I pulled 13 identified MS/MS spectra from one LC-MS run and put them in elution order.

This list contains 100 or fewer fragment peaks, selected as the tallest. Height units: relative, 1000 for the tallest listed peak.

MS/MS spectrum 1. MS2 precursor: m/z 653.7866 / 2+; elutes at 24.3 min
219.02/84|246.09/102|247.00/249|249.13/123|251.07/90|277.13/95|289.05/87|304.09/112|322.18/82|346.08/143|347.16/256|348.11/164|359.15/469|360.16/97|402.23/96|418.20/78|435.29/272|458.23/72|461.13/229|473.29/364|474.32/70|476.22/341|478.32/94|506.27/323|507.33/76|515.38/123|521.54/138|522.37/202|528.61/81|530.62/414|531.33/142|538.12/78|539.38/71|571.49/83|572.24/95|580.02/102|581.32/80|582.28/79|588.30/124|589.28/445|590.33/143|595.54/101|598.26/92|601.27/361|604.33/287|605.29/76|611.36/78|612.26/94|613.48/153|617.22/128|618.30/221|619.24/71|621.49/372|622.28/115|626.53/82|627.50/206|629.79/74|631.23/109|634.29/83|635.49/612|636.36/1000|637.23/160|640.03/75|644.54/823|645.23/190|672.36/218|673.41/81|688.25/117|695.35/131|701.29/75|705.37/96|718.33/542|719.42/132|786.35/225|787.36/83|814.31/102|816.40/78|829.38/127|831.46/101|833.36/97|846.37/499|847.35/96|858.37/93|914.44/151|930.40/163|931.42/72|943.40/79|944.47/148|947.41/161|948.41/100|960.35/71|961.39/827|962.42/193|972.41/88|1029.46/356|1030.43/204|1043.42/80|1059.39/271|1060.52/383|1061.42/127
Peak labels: y(2) +AR (246.09), y(3) +T (347.16), y(4) +E (476.22), y(5) +Q (604.33), y(6) +N (718.33), y(7) +Q (846.37), y(8) +D (961.39), y(9) +V (1060.52), y(9)++ (530.62), y(10)++ +D (588.30), b(2) +MD (247.00), b(3) +V (346.08), b(4) +D (461.13), b(5) +Q (589.28), b(8) +NQE (960.35), y(4)-H2O (458.23), y(6)-NH3 (701.29), y(7)-NH3 (829.38), b(7)-NH3 (814.31), a(2) (219.02), precursor-H2O++ (644.54), b(5) iso1 (590.33), y(5) iso1 (605.29), y(6) iso1 (719.42), y(7) iso1 (847.35), y(8) iso1 (962.42)
Proposed sequence: MDVDQNQETAR
Probability: 0.99
Theoretical neutral mass: 1305.5619 Da
Intensity explained: 37%
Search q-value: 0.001

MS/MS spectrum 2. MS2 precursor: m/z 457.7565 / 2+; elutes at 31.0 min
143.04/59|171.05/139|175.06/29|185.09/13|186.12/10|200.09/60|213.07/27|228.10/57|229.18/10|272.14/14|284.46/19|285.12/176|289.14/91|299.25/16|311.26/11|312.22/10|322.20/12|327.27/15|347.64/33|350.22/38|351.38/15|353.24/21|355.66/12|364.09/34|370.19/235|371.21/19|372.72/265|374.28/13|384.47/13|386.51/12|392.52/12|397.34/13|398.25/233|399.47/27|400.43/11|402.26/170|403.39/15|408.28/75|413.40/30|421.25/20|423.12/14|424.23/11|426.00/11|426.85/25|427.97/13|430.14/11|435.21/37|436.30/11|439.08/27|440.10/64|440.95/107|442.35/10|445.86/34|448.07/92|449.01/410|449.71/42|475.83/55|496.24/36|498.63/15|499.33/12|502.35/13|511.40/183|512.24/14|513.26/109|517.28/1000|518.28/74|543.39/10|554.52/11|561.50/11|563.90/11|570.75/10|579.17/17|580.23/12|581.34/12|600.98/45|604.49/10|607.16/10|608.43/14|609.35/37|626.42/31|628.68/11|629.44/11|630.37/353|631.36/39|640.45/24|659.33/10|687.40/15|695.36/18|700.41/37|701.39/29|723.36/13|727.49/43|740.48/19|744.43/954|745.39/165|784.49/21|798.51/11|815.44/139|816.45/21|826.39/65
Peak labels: y(1) +R (175.06), y(2) +N (289.14), y(3) +I (402.26), y(4) +D (517.28), y(5) +I (630.37), y(6) +N (744.43), y(6)++ (372.72), y(7) +A (815.44), y(7)++ (408.28), b(2) +VA (171.05), b(3) +N (285.12), b(4) +I (398.25), b(5) +D (513.26), b(6) +I (626.42), b(5)-NH3 (496.24), b(6)-NH3 (609.35), a(2) (143.04), precursor-H2O++ (449.01), y(3) iso1 (403.39), y(4) iso1 (518.28), y(5) iso1 (631.36), y(6) iso1 (745.39), y(7) iso1 (816.45)
Proposed sequence: VANIDINR
Probability: 0.99
Theoretical neutral mass: 913.4981 Da
Intensity explained: 68%
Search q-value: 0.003

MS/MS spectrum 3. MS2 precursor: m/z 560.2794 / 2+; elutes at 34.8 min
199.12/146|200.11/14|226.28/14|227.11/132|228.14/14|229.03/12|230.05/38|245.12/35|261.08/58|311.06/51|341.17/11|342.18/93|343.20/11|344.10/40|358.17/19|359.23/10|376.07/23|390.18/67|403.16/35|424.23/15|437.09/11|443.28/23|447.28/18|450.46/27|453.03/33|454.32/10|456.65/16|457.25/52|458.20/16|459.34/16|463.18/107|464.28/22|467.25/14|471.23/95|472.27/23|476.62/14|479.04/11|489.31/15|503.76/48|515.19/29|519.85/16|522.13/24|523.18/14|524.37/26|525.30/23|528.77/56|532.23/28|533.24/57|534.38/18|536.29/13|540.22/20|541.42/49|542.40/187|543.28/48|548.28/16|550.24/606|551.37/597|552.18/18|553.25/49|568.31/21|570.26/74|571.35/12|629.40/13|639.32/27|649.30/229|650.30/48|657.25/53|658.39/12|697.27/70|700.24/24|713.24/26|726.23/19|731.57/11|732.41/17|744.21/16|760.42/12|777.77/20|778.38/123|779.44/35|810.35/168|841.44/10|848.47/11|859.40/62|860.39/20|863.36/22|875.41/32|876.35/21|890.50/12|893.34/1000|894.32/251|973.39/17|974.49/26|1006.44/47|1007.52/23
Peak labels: y(2) +NK (261.08), y(3) +D (376.07), y(4) +S (463.18), y(5) +S (550.24), y(6) +V (649.30), y(7) +E (778.38), y(8) +D (893.34), y(9) +L (1006.44), y(9)++ (503.76), b(2) +LL (227.11), b(3) +D (342.18), b(4) +E (471.23), b(5) +V (570.26), b(6) +S (657.25), b(8) +SD (859.40), y(5)-H2O (532.23), y(5)-NH3 (533.24), y(8)-H2O (875.41), b(6)-H2O (639.32), a(2) (199.12), a(4) (443.28), y(4) iso1 (464.28), b(4) iso1 (472.27), y(5)-NH3 iso1 (534.38), b(5) iso1 (571.35), y(6) iso1 (650.30), b(6) iso1 (658.39), y(7) iso1 (779.44), b(8) iso1 (860.39), y(8) iso1 (894.32), y(9) iso1 (1007.52)
Proposed sequence: LLDEVSSDNK
Probability: 0.99
Theoretical neutral mass: 1118.5455 Da
Intensity explained: 60%
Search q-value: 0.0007

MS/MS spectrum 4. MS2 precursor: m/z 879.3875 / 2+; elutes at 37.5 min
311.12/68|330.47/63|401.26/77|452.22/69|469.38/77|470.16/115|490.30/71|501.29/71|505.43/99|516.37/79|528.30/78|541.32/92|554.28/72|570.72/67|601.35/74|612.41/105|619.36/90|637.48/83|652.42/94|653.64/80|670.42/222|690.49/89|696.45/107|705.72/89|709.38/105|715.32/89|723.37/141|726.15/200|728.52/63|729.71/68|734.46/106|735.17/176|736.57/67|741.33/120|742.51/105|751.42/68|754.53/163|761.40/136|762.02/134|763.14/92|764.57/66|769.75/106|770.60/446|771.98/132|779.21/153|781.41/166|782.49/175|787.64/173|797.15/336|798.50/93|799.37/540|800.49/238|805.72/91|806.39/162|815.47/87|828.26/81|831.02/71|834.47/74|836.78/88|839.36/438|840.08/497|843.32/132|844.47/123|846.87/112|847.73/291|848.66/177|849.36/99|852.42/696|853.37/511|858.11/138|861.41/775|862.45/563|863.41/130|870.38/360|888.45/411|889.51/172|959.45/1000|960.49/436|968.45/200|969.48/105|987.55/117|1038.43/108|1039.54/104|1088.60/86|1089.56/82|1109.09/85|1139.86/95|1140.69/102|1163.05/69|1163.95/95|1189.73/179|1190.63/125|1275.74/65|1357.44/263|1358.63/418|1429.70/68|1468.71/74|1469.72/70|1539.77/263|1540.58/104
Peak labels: y(5) (490.30), y(6) +E (619.36), y(9) +PAT (888.45), y(10) +A (959.45), y(11) +E (1088.60), b(4) (401.26), b(7) +PAT (670.42), b(8) +E (799.37), b(11) +APA (1038.43), b(15) (1468.71), b(16) +A (1539.77), y(6)-H2O (601.35), b(7)-H2O (652.42), b(8)-H2O (781.41), b(9)-H2O (852.42), a(5) (470.16), a(6) (541.32), b(8) iso1 (800.49), y(9) iso1 (889.51), y(10) iso1 (960.49), b(15) iso1 (1469.72), b(16) iso1 (1540.58)
Proposed sequence: AEEAPATEAPATEEAAAE
Probability: 0.99
Theoretical neutral mass: 1756.7639 Da
Intensity explained: 30%
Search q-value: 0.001

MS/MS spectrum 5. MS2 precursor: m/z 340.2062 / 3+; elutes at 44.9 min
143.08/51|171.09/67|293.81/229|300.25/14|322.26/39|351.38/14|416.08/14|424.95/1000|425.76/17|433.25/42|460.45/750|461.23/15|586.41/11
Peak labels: y(5) (586.41), y(5)++ (293.81), y(7)++ +FD (424.95), y(8)++ +A (460.45), b(2) +VA (171.09), b(4) +FD (433.25), a(2) (143.08)
Proposed sequence: VAFDLGLRK
Probability: 0.99
Theoretical neutral mass: 1017.5971 Da
Intensity explained: 95%
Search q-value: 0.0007

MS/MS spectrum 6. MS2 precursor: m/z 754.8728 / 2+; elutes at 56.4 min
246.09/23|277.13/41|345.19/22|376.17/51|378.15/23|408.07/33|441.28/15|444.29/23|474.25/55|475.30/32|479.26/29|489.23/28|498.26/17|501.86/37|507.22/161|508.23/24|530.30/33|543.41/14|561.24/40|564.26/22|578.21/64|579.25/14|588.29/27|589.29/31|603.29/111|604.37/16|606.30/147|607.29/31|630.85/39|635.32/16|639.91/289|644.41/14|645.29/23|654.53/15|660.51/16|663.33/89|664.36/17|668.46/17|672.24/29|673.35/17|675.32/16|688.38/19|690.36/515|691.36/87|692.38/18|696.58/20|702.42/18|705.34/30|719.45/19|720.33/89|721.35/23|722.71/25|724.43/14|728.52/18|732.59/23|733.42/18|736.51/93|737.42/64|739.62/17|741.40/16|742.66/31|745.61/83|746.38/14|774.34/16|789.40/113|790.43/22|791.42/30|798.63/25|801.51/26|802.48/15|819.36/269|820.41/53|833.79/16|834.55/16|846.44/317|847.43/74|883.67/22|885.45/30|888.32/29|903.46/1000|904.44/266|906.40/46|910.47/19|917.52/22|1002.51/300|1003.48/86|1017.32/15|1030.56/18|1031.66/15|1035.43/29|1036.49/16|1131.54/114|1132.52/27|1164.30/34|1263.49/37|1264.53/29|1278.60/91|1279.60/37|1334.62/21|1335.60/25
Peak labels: y(2) +AR (246.09), y(3) +V (345.19), y(4) +E (474.25), y(5) +E (603.29), y(6) +S (690.36), y(7) +V (789.40), y(8) +G (846.44), y(9) +G (903.46), y(10) +V (1002.51), y(10)++ (501.86), y(11) +E (1131.54), y(12) +F (1278.60), y(12)++ (639.91), y(13)++ +M (705.34), b(3) +VMF (378.15), b(4) +E (507.22), b(5) +V (606.30), b(6) +G (663.33), b(7) +G (720.33), b(8) +V (819.36), b(9) +S (906.40), b(10) +E (1035.43), b(12) +EV (1263.49), b(13) +A (1334.62), y(6)-H2O (672.24), y(9)-H2O (885.45), b(4)-H2O (489.23), b(5)-H2O (588.29), b(6)-H2O (645.29), b(8)-H2O (801.51), b(9)-H2O (888.32), a(4) (479.26), a(5) (578.21), a(8) (791.42), b(4) iso1 (508.23), y(5) iso1 (604.37), b(5) iso1 (607.29), b(6) iso1 (664.36), y(6) iso1 (691.36), b(7) iso1 (721.35), y(7) iso1 (790.43), b(8)-H2O iso1 (802.48), b(8) iso1 (820.41), y(8) iso1 (847.43), y(9) iso1 (904.44), y(10) iso1 (1003.48), b(10) iso1 (1036.49), y(11) iso1 (1132.52), b(12) iso1 (1264.53), y(12) iso1 (1279.60)
Proposed sequence: VMFEVGGVSEEVAR
Probability: 0.99
Theoretical neutral mass: 1507.7341 Da
Intensity explained: 80%
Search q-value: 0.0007

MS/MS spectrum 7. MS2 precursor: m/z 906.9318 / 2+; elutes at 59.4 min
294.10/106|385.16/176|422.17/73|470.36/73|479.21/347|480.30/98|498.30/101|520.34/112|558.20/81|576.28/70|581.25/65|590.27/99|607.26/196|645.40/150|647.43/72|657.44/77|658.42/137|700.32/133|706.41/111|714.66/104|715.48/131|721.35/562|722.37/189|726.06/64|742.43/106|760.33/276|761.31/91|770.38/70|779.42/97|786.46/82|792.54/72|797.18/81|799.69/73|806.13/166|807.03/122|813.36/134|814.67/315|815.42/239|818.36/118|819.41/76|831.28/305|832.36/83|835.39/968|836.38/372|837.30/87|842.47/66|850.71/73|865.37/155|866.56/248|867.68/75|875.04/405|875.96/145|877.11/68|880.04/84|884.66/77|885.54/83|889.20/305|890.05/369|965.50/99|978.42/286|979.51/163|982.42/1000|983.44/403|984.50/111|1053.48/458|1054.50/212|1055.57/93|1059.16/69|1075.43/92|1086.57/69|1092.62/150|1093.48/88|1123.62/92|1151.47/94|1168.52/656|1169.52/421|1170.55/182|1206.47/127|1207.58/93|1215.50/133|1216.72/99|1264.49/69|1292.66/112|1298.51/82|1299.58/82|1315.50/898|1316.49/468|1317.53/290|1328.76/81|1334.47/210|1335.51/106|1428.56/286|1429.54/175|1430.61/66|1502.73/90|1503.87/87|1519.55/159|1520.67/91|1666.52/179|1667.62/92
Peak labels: y(2) +FK (294.10), y(4) +GA (422.17), y(5) +G (479.21), y(6) +Q (607.26), y(7) +N (721.35), y(8) +N (835.39), y(9) +F (982.42), y(10) +A (1053.48), y(11) +D (1168.52), y(12) +M(ox) (1315.50), y(12)++ (658.42), y(13) +I (1428.56), y(14)++ +E (779.42), y(15)++ +A (814.67), b(4) (385.16), b(5) +I (498.30), b(6) +M(ox) (645.40), b(7) +D (760.33), b(8) +A (831.28), b(9) +F (978.42), b(11) +NN (1206.47), b(12) +Q (1334.47), b(15) +GGA (1519.55), y(6)-NH3 (590.27), y(8)-NH3 (818.36), y(11)-NH3 (1151.47), y(12)-NH3 (1298.51), y(14)-H2O++ (770.38), b(8)-H2O (813.36), b(10)-NH3 (1075.43), a(5) (470.36), y(7) iso1 (722.37), b(7) iso1 (761.31), y(8)-NH3 iso1 (819.41), b(8) iso1 (832.36), y(8) iso1 (836.38), b(9) iso1 (979.51), y(9) iso1 (983.44), y(10) iso1 (1054.50), y(11) iso1 (1169.52), b(11) iso1 (1207.58), y(12)-NH3 iso1 (1299.58), y(12) iso1 (1316.49), b(12) iso1 (1335.51), y(13) iso1 (1429.54), b(15) iso1 (1520.67)
Proposed sequence: LAAEIM(ox)DAFNNQGGAFK
Probability: 0.99
Theoretical neutral mass: 1811.8512 Da
Intensity explained: 64%
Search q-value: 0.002

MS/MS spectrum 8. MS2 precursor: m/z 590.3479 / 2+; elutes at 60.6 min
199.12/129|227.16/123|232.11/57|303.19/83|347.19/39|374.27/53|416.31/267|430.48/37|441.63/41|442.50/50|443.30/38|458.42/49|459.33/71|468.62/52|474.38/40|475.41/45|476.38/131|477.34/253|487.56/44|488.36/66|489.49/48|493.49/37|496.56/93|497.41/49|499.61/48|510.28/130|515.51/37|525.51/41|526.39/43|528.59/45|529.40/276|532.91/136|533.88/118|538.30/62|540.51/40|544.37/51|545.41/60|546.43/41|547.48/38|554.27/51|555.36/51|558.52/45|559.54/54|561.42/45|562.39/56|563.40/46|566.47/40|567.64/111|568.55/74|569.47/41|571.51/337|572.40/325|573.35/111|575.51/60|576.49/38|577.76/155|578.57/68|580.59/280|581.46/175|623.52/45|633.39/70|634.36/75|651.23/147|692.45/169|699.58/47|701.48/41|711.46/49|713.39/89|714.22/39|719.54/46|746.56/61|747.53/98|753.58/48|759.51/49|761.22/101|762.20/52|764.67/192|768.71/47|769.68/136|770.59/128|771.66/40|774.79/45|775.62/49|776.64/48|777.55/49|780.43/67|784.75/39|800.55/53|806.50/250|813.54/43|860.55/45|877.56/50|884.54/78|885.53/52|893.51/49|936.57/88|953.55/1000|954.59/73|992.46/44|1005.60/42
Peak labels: y(2) +QR (303.19), y(3) +I (416.31), y(4) +I (529.40), y(5) +Y (692.45), y(6) +N (806.50), y(7) +F (953.55), y(7)++ (477.34), b(2) +II (227.16), b(3) +F (374.27), b(4) +N (488.36), b(7) +YII (877.56), b(8) +Q (1005.60), y(7)-NH3 (936.57), b(5)-H2O (633.39), b(5)-NH3 (634.36), b(6)-NH3 (747.53), b(7)-NH3 (860.55), a(2) (199.12), y(7) iso1 (954.59)
Proposed sequence: IIFNYIIQR
Probability: 0.99
Theoretical neutral mass: 1178.6812 Da
Intensity explained: 35%
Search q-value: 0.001

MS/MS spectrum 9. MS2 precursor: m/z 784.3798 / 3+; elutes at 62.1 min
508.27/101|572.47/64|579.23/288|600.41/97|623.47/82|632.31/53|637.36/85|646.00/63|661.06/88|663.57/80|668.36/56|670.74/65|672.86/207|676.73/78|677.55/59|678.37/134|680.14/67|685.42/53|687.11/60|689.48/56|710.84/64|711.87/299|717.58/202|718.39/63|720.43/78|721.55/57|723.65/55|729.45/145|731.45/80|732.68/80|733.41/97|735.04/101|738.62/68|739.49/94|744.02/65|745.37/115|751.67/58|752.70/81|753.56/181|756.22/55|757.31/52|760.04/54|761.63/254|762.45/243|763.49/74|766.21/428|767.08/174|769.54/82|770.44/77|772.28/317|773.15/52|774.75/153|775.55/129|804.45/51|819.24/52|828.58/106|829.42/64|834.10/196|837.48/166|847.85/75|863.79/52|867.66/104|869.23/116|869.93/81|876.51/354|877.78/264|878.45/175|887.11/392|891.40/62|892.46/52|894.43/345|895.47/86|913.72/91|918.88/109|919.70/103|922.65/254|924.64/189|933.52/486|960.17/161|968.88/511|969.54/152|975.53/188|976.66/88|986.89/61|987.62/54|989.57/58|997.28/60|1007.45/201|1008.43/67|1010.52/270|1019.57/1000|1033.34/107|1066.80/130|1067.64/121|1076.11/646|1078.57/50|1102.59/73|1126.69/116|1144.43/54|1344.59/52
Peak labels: y(4) (508.27), y(5) +A (579.23), y(6) +V (678.37), y(8) +DT (894.43), y(9) +L (1007.45), y(10) +A (1078.57), y(12)++ +KE (668.36), y(15)++ +DDE (847.85), y(16)++ +G (876.51), y(17)++ +N (933.52), y(18)++ +A (968.88), y(19)++ +T (1019.57), y(20)++ +I (1076.11), y(21)++ +T (1126.69), b(6) (600.41), b(8) +GD (772.28), b(11) +DEK (1144.43), b(12)++ +E (637.36), b(13) +A (1344.59), b(13)++ (672.86), b(14)++ +L (729.45), b(16)++ +DT (837.48), b(17)++ +V (887.11), b(18)++ +A (922.65), b(19)++ +E (986.89), b(8) iso1 (773.15), y(8) iso1 (895.47), y(9) iso1 (1008.43)
Proposed sequence: VTITANGDDEKEALDTVAETMK
Probability: 0.99
Theoretical neutral mass: 2350.1210 Da
Intensity explained: 45%
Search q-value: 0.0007

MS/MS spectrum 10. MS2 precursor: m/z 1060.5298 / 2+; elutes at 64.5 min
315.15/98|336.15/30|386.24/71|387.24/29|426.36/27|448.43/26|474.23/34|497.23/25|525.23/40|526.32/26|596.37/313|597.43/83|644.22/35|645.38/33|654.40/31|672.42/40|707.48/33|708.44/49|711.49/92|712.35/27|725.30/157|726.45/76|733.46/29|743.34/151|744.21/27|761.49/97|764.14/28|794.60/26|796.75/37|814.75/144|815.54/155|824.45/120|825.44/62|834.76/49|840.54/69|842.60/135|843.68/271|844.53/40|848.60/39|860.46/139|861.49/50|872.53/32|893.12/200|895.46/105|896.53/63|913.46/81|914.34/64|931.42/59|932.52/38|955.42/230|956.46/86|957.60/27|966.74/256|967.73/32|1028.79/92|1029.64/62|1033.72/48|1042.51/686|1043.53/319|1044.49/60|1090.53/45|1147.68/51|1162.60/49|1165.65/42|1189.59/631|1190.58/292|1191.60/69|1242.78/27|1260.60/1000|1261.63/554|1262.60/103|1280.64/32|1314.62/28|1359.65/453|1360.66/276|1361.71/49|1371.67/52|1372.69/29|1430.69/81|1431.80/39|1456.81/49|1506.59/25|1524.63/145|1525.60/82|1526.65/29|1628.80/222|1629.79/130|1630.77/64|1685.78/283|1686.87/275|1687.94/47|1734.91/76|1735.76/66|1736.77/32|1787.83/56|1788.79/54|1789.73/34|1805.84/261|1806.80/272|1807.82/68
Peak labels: y(3) +PAK (315.15), y(4) +A (386.24), y(6) +PI (596.37), y(7) +D (711.49), y(8) +E (840.54), y(9) +D (955.42), y(10) +S (1042.51), y(11) +F (1189.59), y(12) +A (1260.60), y(13) +V (1359.65), y(14) +A (1430.69), y(16) +PT (1628.80), y(17) +G (1685.78), y(17)++ (843.68), y(18)++ +V (893.12), y(19)++ +F (966.74), b(3) +STF (336.15), b(8) (761.49), b(9) +V (860.46), b(10) +A (931.42), b(12) +FS (1165.65), b(13) +D (1280.64), b(15) +ED (1524.63), b(17) +PI (1734.91), b(18) +A (1805.84), b(5)-H2O (474.23), b(7)-H2O (672.42), b(8)-H2O (743.34), b(10)-H2O (913.46), b(12)-H2O (1147.68), b(15)-H2O (1506.59), b(18)-H2O (1787.83), a(8) (733.46), y(6) iso1 (597.43), y(7) iso1 (712.35), b(8)-H2O iso1 (744.21), b(9) iso1 (861.49), b(10) iso1 (932.52), y(9) iso1 (956.46), y(10) iso1 (1043.53), y(11) iso1 (1190.58), y(12) iso1 (1261.63), y(13) iso1 (1360.66), y(14) iso1 (1431.80), b(15) iso1 (1525.60), y(16) iso1 (1629.79), y(17) iso1 (1686.87), b(17) iso1 (1735.76), b(18)-H2O iso1 (1788.79), b(18) iso1 (1806.80)
Proposed sequence: STFVGPTAVAFSDEDPIAPAK
Probability: 0.99
Theoretical neutral mass: 2119.0474 Da
Intensity explained: 76%
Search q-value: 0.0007

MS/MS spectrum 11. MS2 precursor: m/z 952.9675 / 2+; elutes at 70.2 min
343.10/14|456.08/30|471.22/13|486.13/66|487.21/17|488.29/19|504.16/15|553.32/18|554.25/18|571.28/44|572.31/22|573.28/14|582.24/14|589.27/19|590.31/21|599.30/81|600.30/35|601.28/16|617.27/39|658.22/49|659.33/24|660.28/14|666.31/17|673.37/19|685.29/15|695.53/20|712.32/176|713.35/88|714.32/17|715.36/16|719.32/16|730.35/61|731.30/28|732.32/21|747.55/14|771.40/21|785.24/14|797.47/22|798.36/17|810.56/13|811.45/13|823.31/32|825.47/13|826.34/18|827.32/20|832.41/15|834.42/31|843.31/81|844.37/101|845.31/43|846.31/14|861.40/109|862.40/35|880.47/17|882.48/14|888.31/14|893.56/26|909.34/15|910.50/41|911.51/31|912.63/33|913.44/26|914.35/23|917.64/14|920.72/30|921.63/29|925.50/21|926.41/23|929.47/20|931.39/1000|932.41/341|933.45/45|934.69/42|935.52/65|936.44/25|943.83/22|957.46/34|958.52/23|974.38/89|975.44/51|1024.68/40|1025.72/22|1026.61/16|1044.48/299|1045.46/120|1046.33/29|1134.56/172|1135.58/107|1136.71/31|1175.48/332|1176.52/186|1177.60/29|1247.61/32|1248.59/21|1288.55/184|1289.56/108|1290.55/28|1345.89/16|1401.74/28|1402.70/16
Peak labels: y(5) (590.31), y(7) +DE (834.42), y(8) +P (931.39), y(9) +L (1044.48), y(10) +M (1175.48), y(11) +I (1288.55), y(12) +I (1401.74), b(5) (617.27), b(6) +I (730.35), b(7) +M (861.40), b(8) +L (974.38), b(4)-H2O (486.13), b(5)-H2O (599.30), b(6)-H2O (712.32), b(7)-H2O (843.31), b(7)-NH3 (844.37), b(8)-NH3 (957.46), b(6) iso1 (731.30), b(7)-NH3 iso1 (845.31), b(7) iso1 (862.40), y(8) iso1 (932.41), b(8)-NH3 iso1 (958.52), b(8) iso1 (975.44), y(9) iso1 (1045.46), y(10) iso1 (1176.52), y(11) iso1 (1289.56), y(12) iso1 (1402.70)
Proposed sequence: ELNM(ox)IIMLPDENTDLK
Probability: 0.99
Theoretical neutral mass: 1903.9271 Da
Intensity explained: 65%
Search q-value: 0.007

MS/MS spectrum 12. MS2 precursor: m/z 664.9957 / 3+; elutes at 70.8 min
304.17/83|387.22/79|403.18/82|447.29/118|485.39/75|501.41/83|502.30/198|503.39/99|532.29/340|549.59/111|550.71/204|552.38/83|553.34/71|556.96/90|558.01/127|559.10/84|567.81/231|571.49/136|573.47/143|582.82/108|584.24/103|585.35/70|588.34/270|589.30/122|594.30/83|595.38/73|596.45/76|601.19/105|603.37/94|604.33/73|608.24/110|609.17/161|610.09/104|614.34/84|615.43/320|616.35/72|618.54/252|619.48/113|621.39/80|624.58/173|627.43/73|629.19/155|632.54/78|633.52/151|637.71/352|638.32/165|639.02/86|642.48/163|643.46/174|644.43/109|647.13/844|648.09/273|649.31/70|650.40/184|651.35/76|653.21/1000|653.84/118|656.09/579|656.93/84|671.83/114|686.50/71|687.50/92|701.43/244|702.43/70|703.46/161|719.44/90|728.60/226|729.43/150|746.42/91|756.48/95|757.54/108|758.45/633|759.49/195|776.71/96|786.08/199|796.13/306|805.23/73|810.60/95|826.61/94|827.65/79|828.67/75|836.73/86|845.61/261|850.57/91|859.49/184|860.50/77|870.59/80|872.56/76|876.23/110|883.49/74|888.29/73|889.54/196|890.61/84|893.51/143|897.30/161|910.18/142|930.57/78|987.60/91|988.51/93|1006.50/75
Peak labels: y(2) +ER (304.17), y(3) +V (403.18), y(5) +NA (588.34), y(6) +L (701.43), y(7) +G (758.45), y(8) +T (859.49), y(9) +A (930.57), y(10) +G (987.60), y(12)++ +M(ox)I (624.58), b(7) (746.42), b(8) +M(ox) (893.51), b(9) +I (1006.50), b(10)++ +G (532.29), b(11)++ +A (567.81), b(12)++ +T (618.54), b(13)++ +G (647.13), b(14)++ +L (703.46), b(16)++ +NA (796.13), b(17)++ +V (845.61), b(18)++ +E (910.18), b(4)-H2O (387.22), b(13)-H2O++ (637.71), y(12)-H2O++ or b(6)-H2O (615.43), y(5) iso1 (589.30), y(6) iso1 (702.43), y(7) iso1 (759.49), y(8) iso1 (860.50)
Proposed sequence: EM(ox)GADLIM(ox)IGATGLNAVER
Probability: 0.99
Theoretical neutral mass: 1991.9656 Da
Intensity explained: 38%
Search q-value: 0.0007

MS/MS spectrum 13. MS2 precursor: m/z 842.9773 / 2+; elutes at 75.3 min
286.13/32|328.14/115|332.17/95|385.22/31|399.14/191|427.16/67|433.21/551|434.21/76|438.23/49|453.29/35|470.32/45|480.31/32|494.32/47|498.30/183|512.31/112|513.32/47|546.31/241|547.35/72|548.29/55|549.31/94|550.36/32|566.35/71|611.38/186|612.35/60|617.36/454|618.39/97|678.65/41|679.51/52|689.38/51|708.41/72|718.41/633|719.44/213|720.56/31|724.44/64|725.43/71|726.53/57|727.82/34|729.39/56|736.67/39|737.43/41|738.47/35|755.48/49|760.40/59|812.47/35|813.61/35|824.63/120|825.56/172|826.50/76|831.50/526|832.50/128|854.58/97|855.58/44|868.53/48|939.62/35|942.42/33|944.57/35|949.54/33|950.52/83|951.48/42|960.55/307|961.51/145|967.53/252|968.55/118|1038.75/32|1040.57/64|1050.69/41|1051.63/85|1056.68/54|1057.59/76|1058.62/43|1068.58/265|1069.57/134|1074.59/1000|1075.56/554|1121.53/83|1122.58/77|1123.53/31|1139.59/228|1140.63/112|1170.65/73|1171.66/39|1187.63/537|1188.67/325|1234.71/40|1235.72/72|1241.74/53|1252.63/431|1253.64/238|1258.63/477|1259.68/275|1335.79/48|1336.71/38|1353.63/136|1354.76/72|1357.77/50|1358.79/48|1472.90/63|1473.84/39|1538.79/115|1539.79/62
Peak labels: y(3) +GQK (332.17), y(4) +T (433.21), y(5) +I (546.31), y(6) +A (617.36), y(7) +T (718.41), y(8) +I (831.50), y(9) +E (960.55), y(10) +N (1074.59), y(11) +I (1187.63), y(12) +A (1258.63), y(13) +V (1357.77), y(13)++ (679.51), y(14) +D (1472.90), b(3) +IVD (328.14), b(4) +V (427.16), b(5) +A (498.30), b(6) +I (611.38), b(7) +N (725.43), b(8) +E (854.58), b(9) +I (967.53), b(10) +T (1068.58), b(11) +A (1139.59), b(12) +I (1252.63), b(13) +T (1353.63), b(15) +GQ (1538.79), y(9)-H2O (942.42), y(10)-NH3 (1057.59), y(11)-NH3 (1170.65), y(12)-NH3 (1241.74), b(5)-H2O (480.31), b(7)-NH3 (708.41), b(9)-H2O (949.54), b(9)-NH3 (950.52), b(10)-NH3 (1051.63), b(11)-H2O (1121.53), b(12)-H2O (1234.71), b(12)-NH3 (1235.72), b(13)-H2O (1335.79), a(5) (470.32), a(10) (1040.57), y(4) iso1 (434.21), y(5) iso1 (547.35), b(6) iso1 (612.35), y(6) iso1 (618.39), y(7) iso1 (719.44), y(8) iso1 (832.50), b(8) iso1 (855.58), b(9)-NH3 iso1 (951.48), y(9) iso1 (961.51), b(9) iso1 (968.55), y(10)-NH3 iso1 (1058.62), b(10) iso1 (1069.57), y(10) iso1 (1075.56), b(11) iso1 (1140.63), y(11)-NH3 iso1 (1171.66), y(11) iso1 (1188.67), b(12) iso1 (1253.64), y(12) iso1 (1259.68), b(13) iso1 (1354.76), y(13) iso1 (1358.79), y(14) iso1 (1473.84), b(15) iso1 (1539.79)
Proposed sequence: IVDVAINEITAITGQK
Probability: 0.99
Theoretical neutral mass: 1683.9407 Da
Intensity explained: 83%
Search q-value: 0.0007

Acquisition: Digestion: trypsin. Tandem mass spectra were obtained on LTQ Orbitrap Velos by means of CID fragmentation. Expect fragment mass errors of up to 0.5 m/z.